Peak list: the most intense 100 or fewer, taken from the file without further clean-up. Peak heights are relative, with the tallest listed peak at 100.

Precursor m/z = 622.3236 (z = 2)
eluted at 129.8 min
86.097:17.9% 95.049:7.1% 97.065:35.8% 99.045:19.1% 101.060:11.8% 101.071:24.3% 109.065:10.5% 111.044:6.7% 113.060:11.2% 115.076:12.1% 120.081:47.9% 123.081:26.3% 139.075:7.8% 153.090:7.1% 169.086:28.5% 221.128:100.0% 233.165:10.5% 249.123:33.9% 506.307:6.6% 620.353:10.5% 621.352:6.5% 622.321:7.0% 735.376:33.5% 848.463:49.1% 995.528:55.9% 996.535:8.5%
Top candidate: TFFLDNFALR (90%)
Modifications: none; Chemical formula: C60H86N14O15; Monoisotopic mass: 1242.6397 Da; Error: -5.7 ppm; Share of listed intensity explained: 63%; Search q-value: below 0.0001; Protein: Uncharacterized protein (CHLRE_04g218100v5, A8ISN1); Position in protein: 10-19; Protein's organism: Chlamydomonas reinhardtii; Precursor neutral mass: 1242.633 Da; Order taken from the database: T1-F2, F7-R10
What each peak is: y4 at 506.307, y5 at 620.353, y6 at 735.376, y7 at 848.463, y8 at 995.528, b2 at 249.123, a2 at 221.128, prec 2+ at 622.321, imm L/I at 86.097, imm F at 120.081, y5 iso1 at 621.352, y8 iso1 at 996.535

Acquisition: The sample was prepared from Chlamydomonas reinhardtii. Conditions of this sample: material: soluble secretome of mating gametes; extract: SDS-PAGE gel slice, tryptic digest. Proteins were proteolysed with trypsin. Tandem mass spectra were obtained on Orbitrap Fusion.